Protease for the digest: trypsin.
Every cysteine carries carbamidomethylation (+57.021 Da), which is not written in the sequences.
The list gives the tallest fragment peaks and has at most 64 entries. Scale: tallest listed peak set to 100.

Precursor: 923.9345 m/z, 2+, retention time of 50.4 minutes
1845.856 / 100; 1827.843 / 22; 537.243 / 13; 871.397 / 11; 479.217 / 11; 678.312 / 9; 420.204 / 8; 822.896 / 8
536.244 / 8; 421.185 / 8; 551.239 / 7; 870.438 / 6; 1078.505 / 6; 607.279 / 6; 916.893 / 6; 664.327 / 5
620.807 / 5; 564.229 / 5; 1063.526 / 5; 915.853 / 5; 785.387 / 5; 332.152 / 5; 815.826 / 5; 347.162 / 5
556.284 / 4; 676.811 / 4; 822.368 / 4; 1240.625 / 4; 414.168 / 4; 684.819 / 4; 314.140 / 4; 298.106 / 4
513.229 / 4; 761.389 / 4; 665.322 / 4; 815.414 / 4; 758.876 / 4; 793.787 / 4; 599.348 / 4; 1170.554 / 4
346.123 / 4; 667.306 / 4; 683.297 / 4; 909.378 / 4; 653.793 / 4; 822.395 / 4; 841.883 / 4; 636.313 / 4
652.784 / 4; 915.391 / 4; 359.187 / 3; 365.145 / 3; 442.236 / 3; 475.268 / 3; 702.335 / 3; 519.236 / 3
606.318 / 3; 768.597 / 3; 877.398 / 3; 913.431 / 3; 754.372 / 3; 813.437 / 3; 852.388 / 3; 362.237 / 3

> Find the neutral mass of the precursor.
Applying (m/z − 1.00728) × 2 yields 1845.854 Da.

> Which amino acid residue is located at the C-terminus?
Glutamine (Q).

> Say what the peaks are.
y3 332.152, y4 479.217, y5 536.244, y6 607.279, y7 678.312, y12 1170.554, b5 564.229, b8 871.397, b12 2+ 620.807, b14 2+ 684.819, b16 2+ 822.395, b17-H2O 2+ 841.883

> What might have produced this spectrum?
FSEEAIGHNALAAGFQGQ (prob. 99%)

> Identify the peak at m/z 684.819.
m/z 684.819 is due to b14 2+, that is, the first 14 residues (FSEEAIGHNALAAG), charge 2+.